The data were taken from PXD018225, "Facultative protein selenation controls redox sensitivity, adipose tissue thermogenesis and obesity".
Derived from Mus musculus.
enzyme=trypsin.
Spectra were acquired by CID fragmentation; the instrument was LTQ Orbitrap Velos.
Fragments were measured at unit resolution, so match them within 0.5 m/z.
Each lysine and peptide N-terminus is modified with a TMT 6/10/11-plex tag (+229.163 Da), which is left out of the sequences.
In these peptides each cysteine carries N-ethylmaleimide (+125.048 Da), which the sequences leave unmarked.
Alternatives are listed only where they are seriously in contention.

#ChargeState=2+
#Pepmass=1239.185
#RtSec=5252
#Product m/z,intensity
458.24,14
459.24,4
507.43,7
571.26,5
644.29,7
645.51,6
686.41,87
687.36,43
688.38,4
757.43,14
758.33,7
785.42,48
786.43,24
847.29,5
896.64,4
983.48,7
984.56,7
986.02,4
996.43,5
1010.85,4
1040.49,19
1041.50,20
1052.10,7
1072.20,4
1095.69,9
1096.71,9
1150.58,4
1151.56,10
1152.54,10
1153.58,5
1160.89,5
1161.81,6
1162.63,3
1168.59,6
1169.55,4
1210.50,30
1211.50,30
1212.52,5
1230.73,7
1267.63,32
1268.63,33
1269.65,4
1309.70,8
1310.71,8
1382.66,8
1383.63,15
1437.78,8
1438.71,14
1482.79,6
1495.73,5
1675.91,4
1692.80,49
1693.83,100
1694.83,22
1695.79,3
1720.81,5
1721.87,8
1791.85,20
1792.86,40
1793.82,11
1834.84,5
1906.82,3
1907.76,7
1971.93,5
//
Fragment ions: [(507.43, "y2"), (644.29, "y3"), (757.43, "y4"), (983.48, "y6"), (1040.49, "y7"), (1168.59, "y8"), (1267.63, "y9"), (1382.66, "y10"), (1692.80, "y13"), (1791.85, "y14"), (896.64, "y14++"), (1906.82, "y15"), (458.24, "b2"), (571.26, "b3"), (686.41, "b4"), (785.42, "b5"), (996.43, "b7"), (1095.69, "b8"), (1210.50, "b9"), (1309.70, "b10"), (1437.78, "b11"), (1720.81, "b14"), (986.02, "b16++"), (1150.58, "y8-H2O"), (1151.56, "y8-NH3"), (1675.91, "y13-NH3"), (459.24, "b2 isotope"), (687.36, "b4 isotope"), (758.33, "y4 isotope"), (786.43, "b5 isotope"), (1169.55, "y8 isotope"), (1310.71, "b10 isotope")]
First choice: LDIDVPNVDVQGPELHMK
P(correct): 99%
Monoisotopic mass: 2476.3401 Da
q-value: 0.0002
Protein match: AHNAK nucleoprotein (Ahnak, E9Q616)
Organism: Mus musculus
Precursor neutral mass: 2476.355 Da